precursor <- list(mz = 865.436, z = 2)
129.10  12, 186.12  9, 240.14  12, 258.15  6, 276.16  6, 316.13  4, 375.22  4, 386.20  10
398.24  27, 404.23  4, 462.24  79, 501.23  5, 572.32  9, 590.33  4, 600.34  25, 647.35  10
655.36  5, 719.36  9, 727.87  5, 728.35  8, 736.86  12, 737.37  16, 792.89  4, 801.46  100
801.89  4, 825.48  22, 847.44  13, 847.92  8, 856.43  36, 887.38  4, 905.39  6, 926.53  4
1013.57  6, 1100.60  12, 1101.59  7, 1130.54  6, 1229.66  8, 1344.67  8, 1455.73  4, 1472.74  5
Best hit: EKQDESSTPKPQVEK
Confidence: 0.99
Modified residues: none | Formula: C72H120N20O29 | Theoretical neutral mass: 1728.8530 Da | Share of listed intensity explained: 46% | Cleavages seen: 10 of 14 | Taxon: Methanococcus maripaludis | Order not shown by the fragments: E1-K2, P9-K10, P11-Q12, E14-K15
Ion assignments: {"129.10": "y1-H2O+", "240.14": "b2-H2O+", "258.15": "b2+", "276.16": "y2+", "375.22": "y3+", "386.20": "b3+", "501.23": "b4+", "600.34": "y5+", "719.36": "b13-NH3++", "727.87": "b13++", "728.35": "y13-NH3++", "736.86": "y13++", "737.37": "y13++ iso1", "825.48": "y7+", "856.43": "precursor-H2O++", "887.38": "b8-H2O+", "905.39": "b8+", "926.53": "y8+", "1013.57": "y9+", "1100.60": "y10+", "1130.54": "b10+", "1229.66": "y11+", "1344.67": "y12+", "1472.74": "y13+"}

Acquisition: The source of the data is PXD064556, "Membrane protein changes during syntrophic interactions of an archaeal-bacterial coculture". Species listed for the study: Nitratidesulfovibrio vulgaris str. Hildenborough and Methanococcus maripaludis S2. Conditions of this sample: treatment: monoculture; material: whole cells; medium: CCMA medium, anaerobic, 37 °C; time: stationary phase. Enzymatic digestion was performed using trypsin. Instrument: Orbitrap Exploris 480 (fragmentation by HCD).